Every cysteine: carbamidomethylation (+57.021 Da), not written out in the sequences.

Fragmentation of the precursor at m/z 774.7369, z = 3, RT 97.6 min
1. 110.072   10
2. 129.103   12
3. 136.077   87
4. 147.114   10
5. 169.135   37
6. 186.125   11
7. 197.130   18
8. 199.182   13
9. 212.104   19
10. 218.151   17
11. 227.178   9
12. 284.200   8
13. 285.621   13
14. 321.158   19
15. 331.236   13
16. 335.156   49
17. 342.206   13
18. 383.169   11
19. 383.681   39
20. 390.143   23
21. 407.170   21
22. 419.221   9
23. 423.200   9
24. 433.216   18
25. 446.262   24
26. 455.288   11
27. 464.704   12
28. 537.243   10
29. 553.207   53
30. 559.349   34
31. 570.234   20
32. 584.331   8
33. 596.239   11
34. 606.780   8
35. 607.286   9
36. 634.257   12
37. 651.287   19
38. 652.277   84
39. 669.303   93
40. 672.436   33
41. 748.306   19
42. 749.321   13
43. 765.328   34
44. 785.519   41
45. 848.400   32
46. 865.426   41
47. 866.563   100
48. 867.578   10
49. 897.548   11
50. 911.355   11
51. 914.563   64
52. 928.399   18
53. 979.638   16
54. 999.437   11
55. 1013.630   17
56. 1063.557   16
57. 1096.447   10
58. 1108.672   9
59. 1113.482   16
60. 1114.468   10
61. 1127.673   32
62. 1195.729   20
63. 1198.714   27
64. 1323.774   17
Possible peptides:
1. PVPGGPNNNNYANVELILDIAK 90%
PTMs: none
Molecular formula: C103H164N28O33
Calculated monoisotopic mass: 2321.2016 Da
Bond coverage: 12 of 21
Protein match: Acetyl-CoA carboxylase 1 (ACACA, Q13085)
Taxon: Homo sapiens
Neutral mass: 2321.189 Da
Termini: one end was not made by the enzyme
Residues whose order the peaks leave open: P1-V2, P3-Y11
Labelled peaks:
* 129.103 = y1-H2O
* 136.077 = immonium Y
* 147.114 = y1
* 169.135 = a2
* 197.130 = b2
* 212.104 = internal PGG
* 218.151 = y2
* 331.236 = y3
* 342.206 = internal VEL
* 383.169 = internal GPNN
* 423.200 = internal PGGPN
* 446.262 = y4
* 455.288 = internal VELI
* 537.243 = internal PGGPNN
* 559.349 = y5
* 672.436 = y6
* 785.519 = y7
* 914.563 = y8
* 1013.630 = y9
* 1063.557 = y20++
* 1127.673 = y10
* 1198.714 = y11

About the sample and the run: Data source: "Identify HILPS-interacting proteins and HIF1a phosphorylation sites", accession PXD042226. Derived from Homo sapiens. Sample conditions: material: RNA pull-down eluate; treatment: bait: biotinylated sense HILPS RNA. Digested with trypsin. Instrument used: Q Exactive. Fragmentation used: HCD.